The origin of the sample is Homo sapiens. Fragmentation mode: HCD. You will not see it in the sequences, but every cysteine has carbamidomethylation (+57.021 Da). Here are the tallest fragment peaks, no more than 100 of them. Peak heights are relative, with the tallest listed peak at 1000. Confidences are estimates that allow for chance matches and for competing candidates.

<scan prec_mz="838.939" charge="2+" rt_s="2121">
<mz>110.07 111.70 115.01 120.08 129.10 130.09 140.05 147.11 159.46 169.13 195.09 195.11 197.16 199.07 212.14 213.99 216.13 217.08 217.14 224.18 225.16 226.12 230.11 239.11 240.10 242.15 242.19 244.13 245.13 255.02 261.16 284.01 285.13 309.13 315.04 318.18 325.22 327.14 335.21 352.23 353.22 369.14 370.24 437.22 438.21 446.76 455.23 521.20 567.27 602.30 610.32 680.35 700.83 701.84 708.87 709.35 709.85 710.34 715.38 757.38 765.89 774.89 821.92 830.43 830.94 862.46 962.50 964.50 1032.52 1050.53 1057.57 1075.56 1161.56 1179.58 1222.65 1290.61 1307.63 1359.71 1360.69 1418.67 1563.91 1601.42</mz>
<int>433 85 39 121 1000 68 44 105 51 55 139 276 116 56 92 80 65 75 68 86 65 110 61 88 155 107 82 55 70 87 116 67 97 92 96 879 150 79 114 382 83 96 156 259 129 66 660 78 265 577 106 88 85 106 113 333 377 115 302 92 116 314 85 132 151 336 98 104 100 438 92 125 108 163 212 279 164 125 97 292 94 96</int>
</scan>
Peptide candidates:
* KLQQESTFLFHGNK (99%)
PTMs: none; Formula: C76H117N21O22; Calculated monoisotopic mass: 1675.8682 Da; Share of listed intensity explained: 75%; Species: Homo sapiens; Neutral mass: 1675.863 Da; Residues the ladder does not order: S6-T7
Labelled peaks:
mz,ion
110.07,imm H
120.08,imm F
129.10,y1-18
130.09,y1-17
147.11,y1
195.09,int(HG)
199.07,int(ES-18)
217.08,int(ES)
224.18,b2-18
225.16,b2-17
242.15,int(LQ)
242.19,b2
244.13,y2-17
261.16,y2
285.13,int(FH)
309.13,int(HGN)
318.18,y3
352.23,b3-18
353.22,b3-17
370.24,b3
437.22,y4-18
438.21,y4-17
455.23,y4
602.30,y5
610.32,b5-17
680.35,b11^2
708.87,b12^2
709.35,y12-18^2
709.85,y12-18^2+i
715.38,y6
757.38,b13-17^2
765.89,b13^2
774.89,y13^2
830.43,precursor-17^2
830.94,precursor-17^2+i
862.46,y7
962.50,b8
1032.52,y9-18
1050.53,y9
1057.57,b9-18
1161.56,y10-18
1179.58,y10
1222.65,b10
1290.61,y11-17
1307.63,y11
1359.71,b11
1418.67,y12-17